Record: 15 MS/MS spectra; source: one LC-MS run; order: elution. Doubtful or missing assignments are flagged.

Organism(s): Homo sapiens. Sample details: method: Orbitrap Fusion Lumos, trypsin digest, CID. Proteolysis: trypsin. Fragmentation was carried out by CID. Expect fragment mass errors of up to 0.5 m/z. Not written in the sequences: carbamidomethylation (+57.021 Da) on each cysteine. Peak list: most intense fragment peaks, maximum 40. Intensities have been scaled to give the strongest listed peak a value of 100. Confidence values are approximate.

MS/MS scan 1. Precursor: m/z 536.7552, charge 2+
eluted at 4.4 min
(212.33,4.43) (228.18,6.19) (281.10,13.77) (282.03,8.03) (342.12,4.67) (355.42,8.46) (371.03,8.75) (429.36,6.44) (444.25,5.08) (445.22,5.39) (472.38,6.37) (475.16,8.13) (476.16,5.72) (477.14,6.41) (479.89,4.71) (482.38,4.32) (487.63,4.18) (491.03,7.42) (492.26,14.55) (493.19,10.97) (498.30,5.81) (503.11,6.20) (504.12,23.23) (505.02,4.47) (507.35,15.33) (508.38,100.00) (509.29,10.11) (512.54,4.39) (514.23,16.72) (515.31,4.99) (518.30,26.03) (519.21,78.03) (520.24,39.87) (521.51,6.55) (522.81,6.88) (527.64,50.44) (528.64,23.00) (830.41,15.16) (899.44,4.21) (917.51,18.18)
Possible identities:
- SLDRETQSH (0.80)
- other (0.20)
Observed mass: 1071.496 Da
Identified fragments:
444.25 → a4
527.64 → precursor-H2O++
830.41 → b7
899.44 → b8-H2O
917.51 → b8

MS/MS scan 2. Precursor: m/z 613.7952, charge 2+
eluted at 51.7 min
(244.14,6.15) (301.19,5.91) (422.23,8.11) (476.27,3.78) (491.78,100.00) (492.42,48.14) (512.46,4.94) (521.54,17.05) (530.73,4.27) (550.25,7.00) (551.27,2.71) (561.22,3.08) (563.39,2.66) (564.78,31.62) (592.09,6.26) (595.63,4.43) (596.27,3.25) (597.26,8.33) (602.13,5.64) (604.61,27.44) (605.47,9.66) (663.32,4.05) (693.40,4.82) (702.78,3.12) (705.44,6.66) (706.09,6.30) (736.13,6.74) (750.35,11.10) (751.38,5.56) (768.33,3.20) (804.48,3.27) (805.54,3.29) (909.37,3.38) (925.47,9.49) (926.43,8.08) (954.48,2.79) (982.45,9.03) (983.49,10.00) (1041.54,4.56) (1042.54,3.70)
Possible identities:
- ALSGFSLQ[+0.9840]SCR (0.40)
- ALSGFSLQSCR selected as M+1 (0.35)
- other (0.25)
Observed mass: 1225.576 Da
Identified fragments for the first candidate:
244.14 → a3
301.19 → a4
422.23 → y3
476.27 → b5
521.54 → y9++
563.39 → b6
604.61 → precursor-H2O++
805.54 → b8

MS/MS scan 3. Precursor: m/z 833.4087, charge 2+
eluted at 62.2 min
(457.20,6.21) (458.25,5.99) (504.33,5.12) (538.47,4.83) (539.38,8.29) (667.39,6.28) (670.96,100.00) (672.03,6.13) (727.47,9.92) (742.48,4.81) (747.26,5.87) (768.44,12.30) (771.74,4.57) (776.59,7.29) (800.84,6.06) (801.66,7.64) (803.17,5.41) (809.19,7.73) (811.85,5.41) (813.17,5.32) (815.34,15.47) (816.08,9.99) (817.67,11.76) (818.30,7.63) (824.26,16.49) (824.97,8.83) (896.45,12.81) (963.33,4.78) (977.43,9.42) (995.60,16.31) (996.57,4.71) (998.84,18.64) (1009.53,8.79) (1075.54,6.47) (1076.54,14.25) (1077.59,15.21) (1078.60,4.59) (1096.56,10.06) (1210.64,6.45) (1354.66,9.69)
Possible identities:
- PDVGSNSLQTYELSR (0.99)
Elemental formula: C70H112N20O27
Calculated monoisotopic mass: 1664.8006 Da
Matched intensity: 22%
Backbone bonds with an ion: 9 of 14
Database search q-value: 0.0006
Protein: Protocadherin gamma-C3 (PCDHGC3, Q9UN70)
Protein positions: 162-176
Observed mass: 1664.803 Da
Identified fragments:
504.33 → y4
667.39 → y5
727.47 → y13++
768.44 → y6
824.26 → precursor-H2O++
896.45 → y7
1009.53 → y8
1096.56 → y9
1210.64 → y10
1354.66 → y12

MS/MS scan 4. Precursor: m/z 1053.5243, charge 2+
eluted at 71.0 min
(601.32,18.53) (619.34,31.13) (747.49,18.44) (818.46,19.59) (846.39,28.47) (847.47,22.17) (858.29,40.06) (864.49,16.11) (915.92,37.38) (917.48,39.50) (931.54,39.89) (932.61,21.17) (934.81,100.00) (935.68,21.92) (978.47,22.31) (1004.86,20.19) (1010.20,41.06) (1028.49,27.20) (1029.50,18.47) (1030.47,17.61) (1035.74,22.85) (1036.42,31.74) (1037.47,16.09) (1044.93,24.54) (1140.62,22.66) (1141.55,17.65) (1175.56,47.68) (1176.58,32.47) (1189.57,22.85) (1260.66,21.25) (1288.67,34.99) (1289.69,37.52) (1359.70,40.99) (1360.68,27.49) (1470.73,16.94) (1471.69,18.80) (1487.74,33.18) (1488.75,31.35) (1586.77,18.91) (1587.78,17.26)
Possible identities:
- YLDKVQALEEANNDLENK (0.99)
Elemental formula: C90H144N24O34
Calculated monoisotopic mass: 2105.0277 Da
Matched intensity: 57%
Backbone bonds with an ion: 9 of 17
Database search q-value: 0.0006
Protein: Keratin, type I cytoskeletal 9 (KRT9, P35527)
Protein positions: 167-184
Observed mass: 2105.034 Da
Identified fragments:
601.32 → b5-H2O or y5-NH3
619.34 → b5
747.49 → b6
818.46 → b7
846.39 → y7
858.29 → y15++
915.92 → y16++
917.48 → y8
931.54 → b8
932.61 → b8 iso1
1028.49 → y9-H2O
1175.56 → y10
1176.58 → y10 iso1
1189.57 → b10
1260.66 → b11
1288.67 → y11
1359.70 → y12
1360.68 → y12 iso1
1470.73 → b13-H2O or y13-NH3
1471.69 → b13-NH3
1487.74 → y13
1586.77 → y14
1587.78 → y14 iso1

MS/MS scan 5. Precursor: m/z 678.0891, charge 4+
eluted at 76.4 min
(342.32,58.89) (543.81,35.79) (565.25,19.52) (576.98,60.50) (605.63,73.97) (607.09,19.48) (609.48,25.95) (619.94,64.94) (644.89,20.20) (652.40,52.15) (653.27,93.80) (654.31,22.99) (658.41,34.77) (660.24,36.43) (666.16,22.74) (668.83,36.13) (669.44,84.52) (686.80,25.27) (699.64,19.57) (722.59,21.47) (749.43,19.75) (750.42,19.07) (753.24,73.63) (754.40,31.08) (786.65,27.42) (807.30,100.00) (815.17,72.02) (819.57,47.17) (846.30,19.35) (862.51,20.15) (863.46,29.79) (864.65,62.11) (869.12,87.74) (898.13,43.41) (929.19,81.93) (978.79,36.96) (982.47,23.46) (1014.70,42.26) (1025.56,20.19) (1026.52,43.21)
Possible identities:
- HRQGPVN[+0.9840]LLSDPEQGVEVTGQYER (0.15)
- HRQGPVNLLSDPEQGVEVTGQ[+0.9840]YER (0.15)
- HRQ[+0.9840]GPVNLLSDPEQGVEVTGQYER (0.05)
- other (0.65)
Observed mass: 2708.327 Da
Identified fragments for the first candidate:
652.40 → y5
653.27 → b18+++
658.41 → b12++
686.80 → b19+++
753.24 → y6
754.40 → y6 iso1
786.65 → b14++
978.79 → b18++

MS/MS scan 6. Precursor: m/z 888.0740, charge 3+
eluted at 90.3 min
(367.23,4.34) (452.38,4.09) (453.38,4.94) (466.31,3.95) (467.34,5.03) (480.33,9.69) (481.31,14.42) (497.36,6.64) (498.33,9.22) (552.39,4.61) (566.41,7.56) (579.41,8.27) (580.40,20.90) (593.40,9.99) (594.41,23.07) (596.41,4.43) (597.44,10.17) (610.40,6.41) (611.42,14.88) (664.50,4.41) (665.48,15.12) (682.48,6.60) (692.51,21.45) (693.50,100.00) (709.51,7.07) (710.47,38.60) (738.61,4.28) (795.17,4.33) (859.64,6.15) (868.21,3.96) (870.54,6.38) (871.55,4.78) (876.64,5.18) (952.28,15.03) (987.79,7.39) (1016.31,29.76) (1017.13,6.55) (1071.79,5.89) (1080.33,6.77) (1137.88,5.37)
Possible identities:
- ANDSDQGAN[+0.9840]AEIEYTFHQAPEVVR (0.35)
- ANDSDQGANAEIEYTFHQ[+0.9840]APEVVR (0.20)
- AN[+0.9840]DSDQGANAEIEYTFHQAPEVVR (0.10)
- ANDSDQ[+0.9840]GANAEIEYTFHQAPEVVR (0.05)
- other (0.30)
Observed mass: 2661.200 Da
Identified fragments for the first candidate:
594.41 → b12++
738.61 → y12++
795.17 → y13++
859.64 → y14++
952.28 → y16++
1016.31 → y18++

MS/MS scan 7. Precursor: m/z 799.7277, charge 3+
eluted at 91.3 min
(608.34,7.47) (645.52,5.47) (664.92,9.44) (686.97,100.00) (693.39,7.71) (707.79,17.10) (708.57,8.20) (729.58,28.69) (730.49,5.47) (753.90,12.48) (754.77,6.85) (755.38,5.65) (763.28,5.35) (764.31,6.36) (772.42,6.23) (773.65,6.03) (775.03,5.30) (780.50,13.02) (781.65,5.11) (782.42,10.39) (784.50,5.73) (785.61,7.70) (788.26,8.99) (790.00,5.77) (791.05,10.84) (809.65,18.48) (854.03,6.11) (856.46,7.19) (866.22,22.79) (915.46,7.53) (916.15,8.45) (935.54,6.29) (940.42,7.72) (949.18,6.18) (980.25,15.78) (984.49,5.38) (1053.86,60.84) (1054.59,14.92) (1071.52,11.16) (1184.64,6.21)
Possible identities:
- YQFEVLCPAPRPGAASN[+0.9840]LSYR (0.75)
- other (0.25)
Observed mass: 2396.161 Da
Identified fragments:
645.52 → y12++
729.58 → y14++
763.28 → b6-NH3
780.50 → b6
781.65 → b6 iso1
809.65 → y15++
866.22 → y16++
915.46 → y17++
940.42 → b7
980.25 → y18++
1053.86 → y19++

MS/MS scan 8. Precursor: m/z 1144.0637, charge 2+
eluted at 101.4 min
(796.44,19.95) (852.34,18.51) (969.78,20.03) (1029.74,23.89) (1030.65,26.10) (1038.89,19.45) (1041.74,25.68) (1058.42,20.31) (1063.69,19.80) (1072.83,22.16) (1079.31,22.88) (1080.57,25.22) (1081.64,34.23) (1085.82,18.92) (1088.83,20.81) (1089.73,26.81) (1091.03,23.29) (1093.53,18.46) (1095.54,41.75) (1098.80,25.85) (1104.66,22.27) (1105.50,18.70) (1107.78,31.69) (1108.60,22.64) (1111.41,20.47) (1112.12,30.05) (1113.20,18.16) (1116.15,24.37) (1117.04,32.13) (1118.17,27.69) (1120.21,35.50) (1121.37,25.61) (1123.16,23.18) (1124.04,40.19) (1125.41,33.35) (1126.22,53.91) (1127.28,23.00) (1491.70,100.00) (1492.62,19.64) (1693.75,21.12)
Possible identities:
- GPVNLLSDPEQGVEVTGQYER (0.35)
- other (0.65)
Observed mass: 2286.113 Da
Identified fragments:
796.44 → b8
852.34 → y7
1080.57 → y9
1491.70 → y13
1492.62 → y13 iso1
1693.75 → y15

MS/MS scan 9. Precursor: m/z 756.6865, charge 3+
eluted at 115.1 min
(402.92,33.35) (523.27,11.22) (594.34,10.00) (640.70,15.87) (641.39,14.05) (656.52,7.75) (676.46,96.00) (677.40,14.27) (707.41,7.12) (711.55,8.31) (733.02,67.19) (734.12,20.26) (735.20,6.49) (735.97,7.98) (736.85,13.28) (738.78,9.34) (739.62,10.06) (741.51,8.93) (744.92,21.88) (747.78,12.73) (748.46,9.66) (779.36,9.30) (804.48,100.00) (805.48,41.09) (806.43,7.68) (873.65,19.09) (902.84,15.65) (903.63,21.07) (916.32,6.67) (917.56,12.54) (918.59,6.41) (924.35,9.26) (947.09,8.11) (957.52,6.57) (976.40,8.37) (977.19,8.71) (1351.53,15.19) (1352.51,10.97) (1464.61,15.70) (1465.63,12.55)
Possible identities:
- [+43.0058]-GDTFSCM[+15.9949]VGHEALPLAFTQK (0.85)
- other (0.15)
Elemental formula: C98H150N26O32S2
Calculated monoisotopic mass: 2267.0351 Da
Matched intensity: 72%
Backbone bonds with an ion: 11 of 19
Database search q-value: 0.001
Protein: Immunoglobulin heavy constant alpha 1 (IGHA1, P01876)
Protein positions: 308-327
Observed mass: 2267.038 Da
Identified fragments:
402.92 → y7++
523.27 → y4
594.34 → y5
640.70 → b11++
656.52 → y12++
676.46 → b12++
707.41 → y6
733.02 → b13++
779.36 → y14++
804.48 → y7
805.48 → y7 iso1
873.65 → b16++
902.84 → y16++
917.56 → y8
918.59 → y8 iso1
947.09 → b17++
957.52 → b8
976.40 → y17++
1351.53 → b12
1352.51 → b12 iso1
1464.61 → b13
1465.63 → b13 iso1

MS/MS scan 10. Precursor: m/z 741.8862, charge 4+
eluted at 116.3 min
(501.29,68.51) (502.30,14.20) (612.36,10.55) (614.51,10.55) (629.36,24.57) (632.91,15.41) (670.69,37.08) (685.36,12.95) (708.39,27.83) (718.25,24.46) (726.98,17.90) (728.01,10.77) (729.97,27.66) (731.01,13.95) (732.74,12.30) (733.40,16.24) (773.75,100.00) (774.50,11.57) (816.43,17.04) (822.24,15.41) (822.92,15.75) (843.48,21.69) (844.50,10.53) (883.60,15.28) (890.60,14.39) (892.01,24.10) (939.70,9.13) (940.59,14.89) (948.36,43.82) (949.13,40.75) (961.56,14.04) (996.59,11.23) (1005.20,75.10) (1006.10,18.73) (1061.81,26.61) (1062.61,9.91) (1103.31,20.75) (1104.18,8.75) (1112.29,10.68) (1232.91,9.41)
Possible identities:
- RMELSMGPIQAN[+0.9840]HTGTGLLLTLQPEQK (0.50)
- RMELSMGPIQ[+0.9840]ANHTGTGLLLTLQPEQK (0.25)
- R[+0.9840]MELSMGPIQANHTGTGLLLTLQPEQK (0.05)
- other (0.20)
Observed mass: 2963.516 Da
Identified fragments for the first candidate:
501.29 → y4
502.30 → y4 iso1
612.36 → y5-NH3
629.36 → y5
632.91 → b18+++
670.69 → b19+++
708.39 → b20+++
843.48 → y7
844.50 → y7 iso1
892.01 → b17++
948.36 → b18++
1005.20 → b19++
1061.81 → b20++
1103.31 → b21-H2O++
1112.29 → b21++
1232.91 → b23++

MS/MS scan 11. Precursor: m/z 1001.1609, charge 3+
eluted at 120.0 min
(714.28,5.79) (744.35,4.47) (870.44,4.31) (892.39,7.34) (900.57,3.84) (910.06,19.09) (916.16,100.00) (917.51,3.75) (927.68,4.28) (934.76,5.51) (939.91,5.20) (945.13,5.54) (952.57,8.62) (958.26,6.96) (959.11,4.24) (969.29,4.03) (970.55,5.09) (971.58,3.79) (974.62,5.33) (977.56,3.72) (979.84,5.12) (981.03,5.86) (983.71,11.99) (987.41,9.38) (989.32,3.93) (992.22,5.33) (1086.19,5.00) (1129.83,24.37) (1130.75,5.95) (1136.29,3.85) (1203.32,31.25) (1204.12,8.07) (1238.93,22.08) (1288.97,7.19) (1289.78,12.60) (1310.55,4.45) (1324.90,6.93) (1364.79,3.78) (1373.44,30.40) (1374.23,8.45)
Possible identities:
- AGQPATAFSQQDLLDGAVLYSHN[+0.9840]GSLSPR (0.40)
- other (0.60)
Observed mass: 3000.461 Da
Identified fragments:
744.35 → b8
900.57 → y17++
916.16 → y26+++
952.57 → y27-H2O+++
958.26 → y18++
1086.19 → y20++
1129.83 → y21++
1136.29 → b22++
1203.32 → y22++
1238.93 → y23++
1324.90 → y25++
1373.44 → y26++

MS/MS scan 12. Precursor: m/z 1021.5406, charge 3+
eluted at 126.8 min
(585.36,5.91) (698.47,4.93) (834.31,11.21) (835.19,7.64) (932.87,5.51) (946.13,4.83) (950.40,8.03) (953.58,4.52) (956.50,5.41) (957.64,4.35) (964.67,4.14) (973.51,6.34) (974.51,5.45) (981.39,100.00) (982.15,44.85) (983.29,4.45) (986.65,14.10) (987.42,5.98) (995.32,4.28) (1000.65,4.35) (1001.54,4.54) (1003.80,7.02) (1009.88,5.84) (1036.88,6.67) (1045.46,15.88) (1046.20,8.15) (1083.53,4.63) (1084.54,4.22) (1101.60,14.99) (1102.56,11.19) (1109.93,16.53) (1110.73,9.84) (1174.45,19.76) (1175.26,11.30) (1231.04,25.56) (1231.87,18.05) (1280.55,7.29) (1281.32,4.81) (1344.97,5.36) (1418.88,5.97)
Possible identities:
- QVFQVLEEQPPGTLVGTIQ[+0.9840]TRPGFTYR (0.65)
- other (0.35)
Observed mass: 3061.600 Da
Identified fragments:
585.36 → b5-NH3
698.47 → b6-NH3
932.87 → y17++
956.50 → b8-NH3
973.51 → b8
981.39 → y18++
1045.46 → y19++
1083.53 → b9-H2O
1101.60 → b9
1102.56 → b9 iso1
1109.93 → y20++
1174.45 → y21++
1231.04 → y22++
1280.55 → y23++
1344.97 → y24++

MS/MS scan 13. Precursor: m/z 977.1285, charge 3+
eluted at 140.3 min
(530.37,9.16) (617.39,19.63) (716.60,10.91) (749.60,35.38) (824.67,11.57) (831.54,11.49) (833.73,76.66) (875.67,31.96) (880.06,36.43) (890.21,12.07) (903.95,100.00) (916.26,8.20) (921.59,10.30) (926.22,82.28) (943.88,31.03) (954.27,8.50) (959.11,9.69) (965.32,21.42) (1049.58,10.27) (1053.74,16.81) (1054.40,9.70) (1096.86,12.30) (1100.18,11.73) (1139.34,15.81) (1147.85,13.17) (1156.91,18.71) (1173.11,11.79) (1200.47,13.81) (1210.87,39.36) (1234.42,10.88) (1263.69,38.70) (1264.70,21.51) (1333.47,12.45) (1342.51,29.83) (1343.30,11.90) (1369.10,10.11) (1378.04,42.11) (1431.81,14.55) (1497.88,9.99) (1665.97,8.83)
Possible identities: unidentified
Observed mass: 2928.364 Da

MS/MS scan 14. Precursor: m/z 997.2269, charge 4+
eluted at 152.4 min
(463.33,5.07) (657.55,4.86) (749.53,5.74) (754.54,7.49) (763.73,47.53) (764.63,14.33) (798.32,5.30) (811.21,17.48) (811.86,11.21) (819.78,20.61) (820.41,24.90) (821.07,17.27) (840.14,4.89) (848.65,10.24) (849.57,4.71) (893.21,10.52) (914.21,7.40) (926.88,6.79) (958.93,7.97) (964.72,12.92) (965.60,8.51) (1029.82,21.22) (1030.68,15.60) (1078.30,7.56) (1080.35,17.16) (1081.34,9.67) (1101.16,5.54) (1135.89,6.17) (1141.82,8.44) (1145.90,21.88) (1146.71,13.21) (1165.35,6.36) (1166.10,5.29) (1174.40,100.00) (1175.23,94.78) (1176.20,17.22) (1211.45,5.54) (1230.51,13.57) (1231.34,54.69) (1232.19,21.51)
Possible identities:
- HLIVTPSGCGEQN[+0.9840]MIGMTPTVIAVHYLDETEQWEK selected as M+1 (0.85)
- other (0.15)
Elemental formula: C174H270N44O57S3
Calculated monoisotopic mass: 3983.8744 Da
Matched intensity: 46%
Backbone bonds with an ion: 7 of 34
Protein: Complement C3 (C3, P01024)
Protein positions: 1002-1036
Observed mass: 3984.878 Da (M+1 peak)
Identified fragments:
463.33 → b4
763.73 → b14++
819.78 → b15++
820.41 → y6
821.07 → y21+++
848.65 → b16++
914.21 → b17++
964.72 → b18++
1029.82 → y17++
1080.35 → y18++
1145.90 → y19++
1174.40 → y20++
1230.51 → y21++

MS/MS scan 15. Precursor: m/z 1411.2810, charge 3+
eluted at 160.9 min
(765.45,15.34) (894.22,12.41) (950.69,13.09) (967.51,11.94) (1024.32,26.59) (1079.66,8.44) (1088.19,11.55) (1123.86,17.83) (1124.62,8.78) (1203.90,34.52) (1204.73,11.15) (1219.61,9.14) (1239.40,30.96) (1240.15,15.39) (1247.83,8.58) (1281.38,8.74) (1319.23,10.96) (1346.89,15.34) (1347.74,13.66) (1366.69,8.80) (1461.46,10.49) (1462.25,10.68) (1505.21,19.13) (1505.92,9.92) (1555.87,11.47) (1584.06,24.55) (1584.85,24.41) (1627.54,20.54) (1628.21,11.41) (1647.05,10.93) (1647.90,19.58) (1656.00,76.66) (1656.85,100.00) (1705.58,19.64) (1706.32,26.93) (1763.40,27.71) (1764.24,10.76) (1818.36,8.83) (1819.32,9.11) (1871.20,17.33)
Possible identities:
- YNLTSQDVGSGTSNN[+0.9840]SQACAQFLEQ[+0.9840]YFHDSDLAQFMR (0.30)
- YNLTSQDVGSGTSNN[+0.9840]SQACAQ[+0.9840]FLEQYFHDSDLAQFMR (0.15)
- YNLTSQDVGSGTSN[+0.9840]NSQACAQFLEQ[+0.9840]YFHDSDLAQFMR (0.15)
- YNLTSQDVGSGTSNNSQ[+0.9840]ACAQFLEQ[+0.9840]YFHDSDLAQFMR (0.10)
- other (0.30)
Observed mass: 4230.821 Da
Identified fragments for the first candidate:
765.45 → y6
967.51 → y8
1123.86 → y18++
1203.90 → y19++
1219.61 → y10
1239.40 → y20++
1247.83 → y33+++
1281.38 → y34+++
1319.23 → y35+++
1366.69 → y11
1461.46 → y24++
1505.21 → y25++
1555.87 → y26++
1584.06 → y27++
1627.54 → y28++
1656.00 → y29++
1705.58 → y30++
1763.40 → y31++
1871.20 → y33++